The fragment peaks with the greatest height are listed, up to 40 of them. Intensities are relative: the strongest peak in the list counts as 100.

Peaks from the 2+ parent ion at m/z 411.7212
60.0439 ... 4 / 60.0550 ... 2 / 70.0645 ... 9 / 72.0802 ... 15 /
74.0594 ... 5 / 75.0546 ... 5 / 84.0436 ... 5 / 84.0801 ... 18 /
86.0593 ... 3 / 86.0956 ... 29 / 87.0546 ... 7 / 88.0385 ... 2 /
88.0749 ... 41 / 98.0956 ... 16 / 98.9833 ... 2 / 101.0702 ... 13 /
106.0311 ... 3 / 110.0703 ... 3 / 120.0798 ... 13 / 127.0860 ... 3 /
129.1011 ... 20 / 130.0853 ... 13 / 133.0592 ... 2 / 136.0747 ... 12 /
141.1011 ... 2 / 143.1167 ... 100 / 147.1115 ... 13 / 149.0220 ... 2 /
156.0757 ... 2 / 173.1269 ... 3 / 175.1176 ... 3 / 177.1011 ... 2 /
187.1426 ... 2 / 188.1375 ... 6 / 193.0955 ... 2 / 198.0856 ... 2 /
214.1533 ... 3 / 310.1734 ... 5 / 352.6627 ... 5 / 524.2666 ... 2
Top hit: [Carbamidomethyl]-AIGDVYK (50%)
Observed mass: 821.428 Da
Peaks accounted for: V immonium = 72.08, K-NH3 immonium = 84.08, L/I immonium = 86.10, D immonium = 88.04, a1 = 101.07, y1-H2O = 129.10, y1-NH3 = 130.09, Y immonium = 136.07, y1 = 147.11, a2 = 214.15, y2 = 310.17, y4 = 524.27

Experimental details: Proteins were proteolysed with trypsin. For these spectra the fragmentation method was HCD.